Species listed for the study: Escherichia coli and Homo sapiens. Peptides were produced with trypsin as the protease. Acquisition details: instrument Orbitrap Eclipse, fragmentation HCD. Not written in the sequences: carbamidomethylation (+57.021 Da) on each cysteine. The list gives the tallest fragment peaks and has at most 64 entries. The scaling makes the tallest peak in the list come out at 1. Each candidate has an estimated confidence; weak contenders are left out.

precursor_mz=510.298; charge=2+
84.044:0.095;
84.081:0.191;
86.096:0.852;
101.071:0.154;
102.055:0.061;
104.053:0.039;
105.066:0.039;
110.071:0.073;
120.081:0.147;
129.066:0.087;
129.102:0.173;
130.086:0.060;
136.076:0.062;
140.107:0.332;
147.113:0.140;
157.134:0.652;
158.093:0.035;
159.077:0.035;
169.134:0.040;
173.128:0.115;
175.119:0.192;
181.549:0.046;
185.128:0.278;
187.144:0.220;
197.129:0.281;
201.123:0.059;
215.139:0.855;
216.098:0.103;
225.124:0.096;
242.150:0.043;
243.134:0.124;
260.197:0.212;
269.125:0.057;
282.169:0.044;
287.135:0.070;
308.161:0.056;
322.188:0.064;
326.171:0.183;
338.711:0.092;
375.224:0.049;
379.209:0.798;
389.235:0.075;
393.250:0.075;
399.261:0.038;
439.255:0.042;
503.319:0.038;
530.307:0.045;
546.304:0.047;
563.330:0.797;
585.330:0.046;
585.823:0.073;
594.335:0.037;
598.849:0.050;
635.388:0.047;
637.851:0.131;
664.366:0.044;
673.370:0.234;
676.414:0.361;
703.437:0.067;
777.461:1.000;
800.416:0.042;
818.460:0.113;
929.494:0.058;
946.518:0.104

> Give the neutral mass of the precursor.
With 1.00728 as the proton mass, (m/z − 1.00728) × 2 = 1018.581 Da.

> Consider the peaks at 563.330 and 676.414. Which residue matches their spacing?
Taking the difference yields 113.084, in agreement with leucine or isoleucine (L/I), residue mass 113.084.

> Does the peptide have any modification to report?
Yes (propionylation on K5).

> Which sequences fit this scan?
EITLK(prop)GFR (0.90)

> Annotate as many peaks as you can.
y6 777.461 | a2 215.139 | Imm-L/I 86.096 | y3 379.209 | y4 563.330 | y5 676.414 | y1 175.119 | b3-18 326.171 | Imm-F 120.081 | b2 243.134 | b2-18 225.124 | Imm-E-18 84.044 | y5^2+ 338.711 | y6^2+ 389.235 | y2 322.188 | a1 102.055 | y4-17 546.304 | y4^2+ 282.169 | internal K(prop)G 242.150 | b4-18 439.255 | internal TLK(prop) 399.261 | y1-17 158.093

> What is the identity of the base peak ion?
At m/z 777.461: y6, corresponding to the last 6 residues (TLKGFR), charge 1+.

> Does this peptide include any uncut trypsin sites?
No site was missed.

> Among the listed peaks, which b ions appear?
b2.